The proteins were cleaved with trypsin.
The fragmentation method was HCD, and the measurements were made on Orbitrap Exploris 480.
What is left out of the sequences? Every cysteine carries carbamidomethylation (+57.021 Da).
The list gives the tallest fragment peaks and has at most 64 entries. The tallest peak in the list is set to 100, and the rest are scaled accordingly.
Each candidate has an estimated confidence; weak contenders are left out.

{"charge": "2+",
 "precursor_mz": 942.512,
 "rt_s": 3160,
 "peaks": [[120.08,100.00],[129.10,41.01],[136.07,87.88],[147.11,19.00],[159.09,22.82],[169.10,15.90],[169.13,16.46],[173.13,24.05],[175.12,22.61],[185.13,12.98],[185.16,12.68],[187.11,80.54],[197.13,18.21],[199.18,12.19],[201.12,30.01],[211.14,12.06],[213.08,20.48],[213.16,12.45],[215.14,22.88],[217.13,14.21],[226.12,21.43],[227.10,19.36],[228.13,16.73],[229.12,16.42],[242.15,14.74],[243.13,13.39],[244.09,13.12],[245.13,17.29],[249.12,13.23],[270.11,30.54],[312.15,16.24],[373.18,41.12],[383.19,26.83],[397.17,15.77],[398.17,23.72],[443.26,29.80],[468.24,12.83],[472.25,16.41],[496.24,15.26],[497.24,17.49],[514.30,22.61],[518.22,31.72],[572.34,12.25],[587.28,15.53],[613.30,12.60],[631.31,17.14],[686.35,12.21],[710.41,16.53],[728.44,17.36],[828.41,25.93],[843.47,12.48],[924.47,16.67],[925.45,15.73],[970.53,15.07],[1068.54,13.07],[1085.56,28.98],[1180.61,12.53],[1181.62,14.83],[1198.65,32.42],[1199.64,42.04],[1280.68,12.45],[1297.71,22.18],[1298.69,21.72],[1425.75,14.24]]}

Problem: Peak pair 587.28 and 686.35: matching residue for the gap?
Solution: Spacing 99.07 -> valine (V), residue mass 99.07.

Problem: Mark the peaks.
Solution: 175.12 = y1 +R; 572.34 = y5; 728.44 = y7 +GV; 970.53 = y9 +QN; 1085.56 = y10 +D; 1198.65 = y11 +L; 1297.71 = y12 +V; 1425.75 = y13 +Q; 312.15 = b3 +VDP; 587.28 = b5 +FQ; 686.35 = b6 +V; 1068.54 = y10-NH3; 1180.61 = y11-H2O; 1181.62 = y11-NH3; 1280.68 = y12-NH3; 187.11 = a2; 373.18 = internal-PFQ; 120.08 = immonium F; 1199.64 = y11 M+1

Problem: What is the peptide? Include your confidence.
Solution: VDPFQVLDQNGVGQLVR (prob. 0.90)